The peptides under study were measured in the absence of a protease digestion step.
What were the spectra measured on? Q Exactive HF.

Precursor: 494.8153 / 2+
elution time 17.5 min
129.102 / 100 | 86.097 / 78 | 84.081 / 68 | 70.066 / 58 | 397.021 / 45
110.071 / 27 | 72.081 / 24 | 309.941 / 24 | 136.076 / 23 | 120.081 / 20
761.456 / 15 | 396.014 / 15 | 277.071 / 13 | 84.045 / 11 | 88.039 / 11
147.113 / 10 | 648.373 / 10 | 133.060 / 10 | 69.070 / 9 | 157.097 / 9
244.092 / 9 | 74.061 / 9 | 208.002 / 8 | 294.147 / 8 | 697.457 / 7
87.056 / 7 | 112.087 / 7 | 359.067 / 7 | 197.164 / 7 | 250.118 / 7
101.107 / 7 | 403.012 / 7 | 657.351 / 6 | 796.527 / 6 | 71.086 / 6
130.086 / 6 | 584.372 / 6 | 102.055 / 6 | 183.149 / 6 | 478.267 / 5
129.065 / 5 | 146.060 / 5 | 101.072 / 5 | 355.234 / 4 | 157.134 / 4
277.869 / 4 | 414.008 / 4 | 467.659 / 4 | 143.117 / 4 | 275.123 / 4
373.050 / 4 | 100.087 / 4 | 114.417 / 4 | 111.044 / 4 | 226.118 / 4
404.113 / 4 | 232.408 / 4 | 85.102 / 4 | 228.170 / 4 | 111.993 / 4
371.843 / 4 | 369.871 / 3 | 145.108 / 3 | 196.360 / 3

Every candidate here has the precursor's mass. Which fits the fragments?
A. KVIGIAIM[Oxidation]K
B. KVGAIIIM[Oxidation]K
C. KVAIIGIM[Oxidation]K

KVIGIAIM[Oxidation]K, option A. The b and y ions that match come to 6 for A, 4 for B and 4 for C.

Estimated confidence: 99%
Assigned peaks:
147.113: y1 +K
294.147: y2 +M[Oxidation]
478.267: y4 +AI
648.373: y6 +GI
761.456: y7 +I
228.170: b2 +KV
129.102: y1-H2O
130.086: y1-NH3
584.372: y6-CH4SO
697.457: y7-CH4SO
796.527: y8-CH4SO
101.107: a1
355.234: int IGIA
72.081: imm(V)
84.081: imm(K-NH3)
86.097: imm(L/I)